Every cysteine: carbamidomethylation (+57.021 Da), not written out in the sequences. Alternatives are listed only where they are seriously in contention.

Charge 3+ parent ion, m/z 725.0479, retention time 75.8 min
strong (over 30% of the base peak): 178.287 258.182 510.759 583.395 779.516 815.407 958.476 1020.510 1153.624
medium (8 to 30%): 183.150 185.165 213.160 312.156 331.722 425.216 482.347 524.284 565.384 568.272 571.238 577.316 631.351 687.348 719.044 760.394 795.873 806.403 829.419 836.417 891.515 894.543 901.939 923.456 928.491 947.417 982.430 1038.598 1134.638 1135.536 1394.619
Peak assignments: none
Top candidate: none found
Observed mass: 2172.122 Da

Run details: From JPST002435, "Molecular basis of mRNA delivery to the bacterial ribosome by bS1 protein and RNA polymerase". Organism(s): Escherichia coli. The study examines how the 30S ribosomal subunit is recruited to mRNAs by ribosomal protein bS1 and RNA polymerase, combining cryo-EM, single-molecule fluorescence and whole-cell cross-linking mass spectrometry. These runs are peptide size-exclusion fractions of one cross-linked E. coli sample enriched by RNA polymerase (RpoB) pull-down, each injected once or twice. Conditions of this sample: fraction: peptide SEC fraction 9. Protease used: trypsin. Spectra were acquired by HCD fragmentation; the instrument was Orbitrap Fusion Lumos.